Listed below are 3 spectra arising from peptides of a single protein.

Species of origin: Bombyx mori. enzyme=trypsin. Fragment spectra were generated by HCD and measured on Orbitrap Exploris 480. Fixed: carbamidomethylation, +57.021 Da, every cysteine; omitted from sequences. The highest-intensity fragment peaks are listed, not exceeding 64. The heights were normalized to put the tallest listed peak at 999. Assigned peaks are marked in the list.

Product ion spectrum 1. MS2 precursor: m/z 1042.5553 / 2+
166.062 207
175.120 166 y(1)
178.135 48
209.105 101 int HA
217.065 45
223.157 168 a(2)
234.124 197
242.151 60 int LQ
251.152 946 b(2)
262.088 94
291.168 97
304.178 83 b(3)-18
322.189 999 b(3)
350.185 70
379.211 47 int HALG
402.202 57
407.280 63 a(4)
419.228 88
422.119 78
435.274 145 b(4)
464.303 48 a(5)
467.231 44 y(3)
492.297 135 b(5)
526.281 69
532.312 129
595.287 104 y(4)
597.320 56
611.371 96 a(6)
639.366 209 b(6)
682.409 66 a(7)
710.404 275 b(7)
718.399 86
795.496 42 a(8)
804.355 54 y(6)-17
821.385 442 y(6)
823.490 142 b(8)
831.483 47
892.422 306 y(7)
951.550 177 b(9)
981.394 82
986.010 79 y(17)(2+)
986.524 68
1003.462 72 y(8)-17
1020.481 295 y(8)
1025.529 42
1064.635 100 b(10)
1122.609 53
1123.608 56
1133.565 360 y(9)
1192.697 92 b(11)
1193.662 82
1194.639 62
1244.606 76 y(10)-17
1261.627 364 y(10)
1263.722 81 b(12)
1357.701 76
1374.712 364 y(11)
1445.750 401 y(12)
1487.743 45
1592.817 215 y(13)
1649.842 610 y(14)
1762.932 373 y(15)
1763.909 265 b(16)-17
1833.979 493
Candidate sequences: {"LHALGFALQLQAPEQYER": "very strong, 99%"}

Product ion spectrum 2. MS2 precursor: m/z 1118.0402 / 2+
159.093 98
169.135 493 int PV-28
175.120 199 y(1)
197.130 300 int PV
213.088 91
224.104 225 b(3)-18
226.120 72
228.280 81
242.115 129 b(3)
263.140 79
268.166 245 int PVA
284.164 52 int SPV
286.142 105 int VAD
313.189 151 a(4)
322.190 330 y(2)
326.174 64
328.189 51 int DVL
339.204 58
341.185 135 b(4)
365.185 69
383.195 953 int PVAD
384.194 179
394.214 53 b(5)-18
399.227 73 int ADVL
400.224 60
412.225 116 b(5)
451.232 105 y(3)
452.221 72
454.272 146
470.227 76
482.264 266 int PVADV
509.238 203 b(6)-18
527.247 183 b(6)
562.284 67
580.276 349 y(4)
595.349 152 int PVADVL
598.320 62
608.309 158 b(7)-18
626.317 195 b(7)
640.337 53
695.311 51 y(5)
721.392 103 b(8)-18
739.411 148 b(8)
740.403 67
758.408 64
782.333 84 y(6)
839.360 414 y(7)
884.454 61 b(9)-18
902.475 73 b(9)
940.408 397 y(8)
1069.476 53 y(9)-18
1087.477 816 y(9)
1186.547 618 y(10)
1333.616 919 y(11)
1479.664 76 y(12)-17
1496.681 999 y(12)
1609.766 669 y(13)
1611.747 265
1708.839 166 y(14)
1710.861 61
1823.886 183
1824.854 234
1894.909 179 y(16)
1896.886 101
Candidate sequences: {"GSPVADVLYFVFTGSDEEFR": "very strong, 99%"}

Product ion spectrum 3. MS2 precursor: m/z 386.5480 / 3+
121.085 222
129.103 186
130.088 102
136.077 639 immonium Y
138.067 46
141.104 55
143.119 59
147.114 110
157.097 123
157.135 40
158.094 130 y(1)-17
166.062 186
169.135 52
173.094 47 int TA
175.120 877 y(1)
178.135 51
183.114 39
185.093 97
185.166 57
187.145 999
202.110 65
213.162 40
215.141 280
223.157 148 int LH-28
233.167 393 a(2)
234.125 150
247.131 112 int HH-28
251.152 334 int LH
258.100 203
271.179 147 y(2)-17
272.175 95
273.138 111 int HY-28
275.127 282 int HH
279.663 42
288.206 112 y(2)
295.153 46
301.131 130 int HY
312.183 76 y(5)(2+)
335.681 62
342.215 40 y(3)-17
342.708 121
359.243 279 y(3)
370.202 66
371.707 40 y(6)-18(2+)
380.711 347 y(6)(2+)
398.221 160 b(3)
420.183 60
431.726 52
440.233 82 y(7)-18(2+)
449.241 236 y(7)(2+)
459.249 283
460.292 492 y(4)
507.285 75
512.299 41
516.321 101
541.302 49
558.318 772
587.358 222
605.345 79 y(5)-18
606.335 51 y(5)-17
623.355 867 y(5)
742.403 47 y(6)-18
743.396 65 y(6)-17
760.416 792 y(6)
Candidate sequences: {"FLHHYTALR": "very strong, 99%"}

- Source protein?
  Ecdysteroid 22-phosphate (eck, Q0PCR8).

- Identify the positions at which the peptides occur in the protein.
  LHALGFALQLQAPEQYER (158-175), FLHHYTALR (222-230), GSPVADVLYFVFTGSDEEFR (267-286).

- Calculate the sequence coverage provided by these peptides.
  Coverage = 47/386 residues = 12%.